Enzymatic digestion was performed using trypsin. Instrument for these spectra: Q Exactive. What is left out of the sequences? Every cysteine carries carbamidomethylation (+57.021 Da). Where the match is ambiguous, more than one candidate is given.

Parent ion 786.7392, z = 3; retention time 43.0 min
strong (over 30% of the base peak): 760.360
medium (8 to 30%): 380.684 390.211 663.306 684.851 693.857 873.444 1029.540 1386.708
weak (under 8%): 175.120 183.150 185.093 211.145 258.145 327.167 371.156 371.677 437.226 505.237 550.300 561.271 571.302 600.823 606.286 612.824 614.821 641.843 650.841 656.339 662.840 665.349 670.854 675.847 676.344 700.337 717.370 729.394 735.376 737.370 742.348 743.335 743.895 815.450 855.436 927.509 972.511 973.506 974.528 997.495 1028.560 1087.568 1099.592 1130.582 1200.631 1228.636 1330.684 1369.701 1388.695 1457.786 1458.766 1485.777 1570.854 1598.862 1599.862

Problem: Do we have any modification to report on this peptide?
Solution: Yes (deamidation on N19).

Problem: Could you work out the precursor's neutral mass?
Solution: Result 2357.196 Da; calc: (m/z − 1.00728) × 3.

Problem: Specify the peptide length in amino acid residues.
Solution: 23 residues long.

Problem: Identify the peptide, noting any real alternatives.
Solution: SPTQFRPLTAETGVLPGTN[Deamidated]GSAR
Confidence: 0.99
Alternative assignments: none in contention

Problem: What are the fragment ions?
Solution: {"175.120": "y1", "390.211": "y4", "505.237": "y5", "606.286": "y6", "663.306": "y7", "760.360": "y8", "380.684": "y8^2", "873.444": "y9", "437.226": "y9^2", "972.511": "y10", "1029.540": "y11", "1130.582": "y12", "1087.568": "y21^2", "185.093": "b2", "561.271": "b5", "717.370": "b6", "927.509": "b8", "1028.560": "b9", "1099.592": "b10", "550.300": "b10^2", "1228.636": "b11", "614.821": "b11^2", "665.349": "b12^2", "1386.708": "b13", "693.857": "b13^2", "1485.777": "b14", "1598.862": "b15", "742.348": "y8-H2O", "743.335": "y8-NH3", "371.677": "y8-H2O^2", "855.436": "y9-H2O", "700.337": "b6-NH3", "656.339": "b12-H2O^2", "684.851": "b13-H2O^2", "258.145": "a3", "1457.786": "a14", "1570.854": "a15", "183.150": "internal PL-CO", "211.145": "internal PL", "327.167": "internal PTQ", "371.156": "internal PGTN[Deamidated]", "1599.862": "b15+i"}

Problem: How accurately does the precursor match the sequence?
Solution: The error is -0.7 ppm relative to the theoretical m/z of 786.7398.

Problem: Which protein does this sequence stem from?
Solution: arginyltransferase (MDCFG202_LOCUS259991, A0A9N8WR09, Gibberella zeae), residues 427 to 449; the same sequence is also encoded elsewhere (other genes: 1).

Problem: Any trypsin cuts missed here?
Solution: None were missed.

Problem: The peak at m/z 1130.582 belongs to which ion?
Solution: The peak at m/z 1130.582 is the ion y12, which here means the last 12 residues (TGVLPGTNGSAR), charge 1+.